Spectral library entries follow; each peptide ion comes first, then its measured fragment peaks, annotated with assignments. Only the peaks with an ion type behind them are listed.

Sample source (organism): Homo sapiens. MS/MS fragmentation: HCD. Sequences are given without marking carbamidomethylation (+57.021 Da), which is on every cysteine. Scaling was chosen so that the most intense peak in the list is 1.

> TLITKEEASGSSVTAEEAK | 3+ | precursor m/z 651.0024
129.103	0.207 y1-H2O
147.114	0.044 y1
187.145	1.000 a2
215.140	0.483 b2
218.151	0.097 y2
230.151	0.070 TK internal
258.147	0.026 KE internal
328.225	0.041 b3
329.184	0.030 y3-H2O
330.132	0.029 EEA internal
347.195	0.047 y3
359.195	0.022 TKE internal
429.273	0.022 b4
458.227	0.025 y4-H2O
472.280	0.034 ITKE internal
476.238	0.059 y4
547.275	0.128 y5
648.324	0.456 y6
747.393	0.123 y7
815.456	0.031 b7
816.413	0.025 y8-H2O
834.426	0.116 y8
886.496	0.042 b8
903.451	0.028 y9-H2O
921.460	0.045 y9
978.480	0.076 y10
1065.513	0.068 y11
1136.551	0.033 y12
1186.605	0.022 b12-H2O
1265.590	0.024 y13
Conf.: secure

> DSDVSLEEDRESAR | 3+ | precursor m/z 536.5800
175.072	0.180 a2
175.120	0.101 y1
185.056	0.146 b2-H2O
187.108	0.069 VS internal
203.067	0.115 b2
300.084	0.144 b3-H2O
309.670	0.124 y5^2+
318.094	0.175 b3
333.188	0.039 y3
367.184	0.058 y6^2+
431.706	0.045 y7^2+
496.226	0.097 y8^2+
552.769	0.178 y9^2+
596.286	1.000 y10^2+
645.820	0.379 y11^2+
703.333	0.409 y12^2+
845.373	0.038 y7-NH3
974.423	0.047 y8-NH3
Conf.: secure